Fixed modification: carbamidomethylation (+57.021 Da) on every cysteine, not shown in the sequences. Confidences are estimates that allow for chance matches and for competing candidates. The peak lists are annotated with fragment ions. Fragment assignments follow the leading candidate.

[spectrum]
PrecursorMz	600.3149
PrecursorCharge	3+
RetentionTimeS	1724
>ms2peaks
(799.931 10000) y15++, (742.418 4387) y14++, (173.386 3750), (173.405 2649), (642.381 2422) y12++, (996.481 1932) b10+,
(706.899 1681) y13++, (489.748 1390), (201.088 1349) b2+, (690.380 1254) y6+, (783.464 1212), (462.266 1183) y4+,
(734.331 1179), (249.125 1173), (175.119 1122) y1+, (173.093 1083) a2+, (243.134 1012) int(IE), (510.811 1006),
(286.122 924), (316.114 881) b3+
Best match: AEDAEGRPAVIEVSLSR
Match confidence: confident
Alternatives: none in contention
Formula: C75H127N23O28
Calculated monoisotopic mass: 1797.9221 Da
Precursor mass error: +0.4 ppm
Backbone bonds with an ion: 8 of 16
Taxon: Ferrimicrobium acidiphilum
Neutral mass: 1797.923 Da
Cleavage: one end was not made by the enzyme
Stretches of unproven order: A1-E2, G6-V10, E12-V13, S14-S16

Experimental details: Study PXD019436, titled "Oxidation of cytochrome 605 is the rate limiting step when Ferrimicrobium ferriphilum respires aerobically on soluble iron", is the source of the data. organism=Ferrimicrobium acidiphilum DSM 19497. Conditions of this sample: run type: fraction series; strain: DSM 19497; material: cells; fraction: basic reverse phase fraction 06. Digestion of the proteins employed trypsin. The spectra come from Orbitrap Fusion, and fragmentation was by HCD.